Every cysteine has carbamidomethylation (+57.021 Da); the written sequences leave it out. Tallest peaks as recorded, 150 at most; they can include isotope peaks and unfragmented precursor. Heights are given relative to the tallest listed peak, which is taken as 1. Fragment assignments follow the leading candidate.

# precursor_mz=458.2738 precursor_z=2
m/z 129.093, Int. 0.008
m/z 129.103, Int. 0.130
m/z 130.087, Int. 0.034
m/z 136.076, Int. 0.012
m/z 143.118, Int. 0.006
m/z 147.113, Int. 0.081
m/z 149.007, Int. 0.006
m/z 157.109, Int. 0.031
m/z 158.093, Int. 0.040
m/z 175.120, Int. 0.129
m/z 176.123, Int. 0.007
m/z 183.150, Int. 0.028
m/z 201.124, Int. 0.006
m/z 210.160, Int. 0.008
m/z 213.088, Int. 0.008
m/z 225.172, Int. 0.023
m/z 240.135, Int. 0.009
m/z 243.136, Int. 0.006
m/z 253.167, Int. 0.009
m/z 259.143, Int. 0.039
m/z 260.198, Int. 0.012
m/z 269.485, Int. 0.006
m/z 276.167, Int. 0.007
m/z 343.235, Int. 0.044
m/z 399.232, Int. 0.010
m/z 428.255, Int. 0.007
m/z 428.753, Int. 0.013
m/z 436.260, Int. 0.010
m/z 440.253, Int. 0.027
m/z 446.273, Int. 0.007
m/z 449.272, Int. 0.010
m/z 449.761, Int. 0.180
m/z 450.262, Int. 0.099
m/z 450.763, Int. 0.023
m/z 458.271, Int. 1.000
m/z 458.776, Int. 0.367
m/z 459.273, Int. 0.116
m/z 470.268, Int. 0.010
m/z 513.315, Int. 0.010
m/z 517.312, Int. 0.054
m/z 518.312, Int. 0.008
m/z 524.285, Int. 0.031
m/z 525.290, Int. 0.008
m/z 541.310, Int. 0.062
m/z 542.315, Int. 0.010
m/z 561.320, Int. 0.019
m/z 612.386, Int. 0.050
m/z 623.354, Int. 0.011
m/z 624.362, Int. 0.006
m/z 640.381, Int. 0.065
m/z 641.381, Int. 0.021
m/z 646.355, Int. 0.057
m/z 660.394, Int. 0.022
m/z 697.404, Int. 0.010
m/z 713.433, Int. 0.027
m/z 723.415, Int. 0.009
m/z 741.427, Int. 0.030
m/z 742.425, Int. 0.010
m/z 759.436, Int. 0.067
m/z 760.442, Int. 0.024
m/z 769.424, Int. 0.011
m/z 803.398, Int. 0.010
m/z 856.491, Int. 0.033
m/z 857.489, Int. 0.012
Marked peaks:
ion	m/z
y1 +R	175.12
y2 +T	276.17
y4 +AV	446.27
y5 +A	517.31
y6 +E	646.36
y7 +L	759.44
b3 +RLE	399.23
b4 +A	470.27
b5 +A	541.31
b6 +V	640.38
b7 +T	741.43
y1-H2O	157.11
y1-NH3	158.09
y2-NH3	259.14
y4-H2O	428.26
b2-NH3	253.17
b5-NH3	524.29
b6-NH3	623.35
b7-H2O	723.42
a5	513.32
a6	612.39
a7	713.43
prec-H2O++	449.27
prec-NH3++	449.76
prec++	458.27
internal-VT	201.12
internal-LE	243.14
y1 isotope	176.12
prec-NH3++ isotope	450.26
prec-NH3++ 2nd isotope	450.76
prec++ isotope	458.78
prec++ 2nd isotope	459.27
y5 isotope	518.31
b5-NH3 isotope	525.29
b5 isotope	542.32
b6-NH3 isotope	624.36
b6 isotope	641.38
b7 isotope	742.43
y7 isotope	760.44
Leading candidate: RLEAAVTR
Certainty: almost certain, 99%
PTMs: none; Formula: C38H70N14O12; Theoretical neutral mass: 914.5298 Da; Precursor error: +3.6 ppm; Share of listed intensity explained: 82%; Order not fixed by the main ion series: none

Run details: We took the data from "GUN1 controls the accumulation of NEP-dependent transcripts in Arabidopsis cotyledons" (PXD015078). The sample originates from Arabidopsis thaliana. The sample: strain: Col-0; genotype: wild type; material: seedlings (cotyledons); treatment: none (no lincomycin); time: 6 days after sowing; extract: soluble protein fraction. The peptides result from digestion with trypsin. MS used: Q Exactive.